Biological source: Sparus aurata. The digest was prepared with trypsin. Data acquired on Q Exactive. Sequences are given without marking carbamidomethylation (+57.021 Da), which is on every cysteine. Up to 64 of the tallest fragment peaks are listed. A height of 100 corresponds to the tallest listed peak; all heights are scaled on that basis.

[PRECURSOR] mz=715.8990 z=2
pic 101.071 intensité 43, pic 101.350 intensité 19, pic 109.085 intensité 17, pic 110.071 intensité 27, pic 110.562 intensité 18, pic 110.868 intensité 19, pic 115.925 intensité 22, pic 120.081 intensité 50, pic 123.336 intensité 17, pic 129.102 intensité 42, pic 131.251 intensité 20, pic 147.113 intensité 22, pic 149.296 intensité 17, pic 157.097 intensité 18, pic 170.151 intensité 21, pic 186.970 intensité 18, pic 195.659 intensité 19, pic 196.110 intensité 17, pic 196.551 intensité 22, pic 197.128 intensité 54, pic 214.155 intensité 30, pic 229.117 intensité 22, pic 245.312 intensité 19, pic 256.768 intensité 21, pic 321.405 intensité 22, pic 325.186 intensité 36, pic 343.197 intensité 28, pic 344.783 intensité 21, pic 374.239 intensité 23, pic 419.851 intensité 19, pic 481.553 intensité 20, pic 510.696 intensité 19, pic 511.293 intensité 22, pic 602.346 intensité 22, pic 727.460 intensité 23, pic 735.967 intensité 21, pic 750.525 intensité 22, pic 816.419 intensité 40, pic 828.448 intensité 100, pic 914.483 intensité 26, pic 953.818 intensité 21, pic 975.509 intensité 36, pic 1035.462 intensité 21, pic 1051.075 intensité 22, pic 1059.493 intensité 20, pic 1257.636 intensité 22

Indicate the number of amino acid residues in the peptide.
It contains 12 residues.

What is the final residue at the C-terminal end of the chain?
K, lysine.

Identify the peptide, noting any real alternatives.
LTQIFPEDINLK (firm, 99%)

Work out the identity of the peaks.
147.113: y1+
374.239: y3+
602.346: y5+
828.448: y7+
975.509: y8+
343.197: b3+
129.102: y1-H2O+
197.128: b2-H2O+
325.186: b3-H2O+
101.071: Q immonium
120.081: F immonium

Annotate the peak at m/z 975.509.
m/z 975.509 represents y8+, namely the last 8 residues (FPEDINLK), charge 1+.

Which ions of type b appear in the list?
b3.

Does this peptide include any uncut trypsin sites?
None were missed.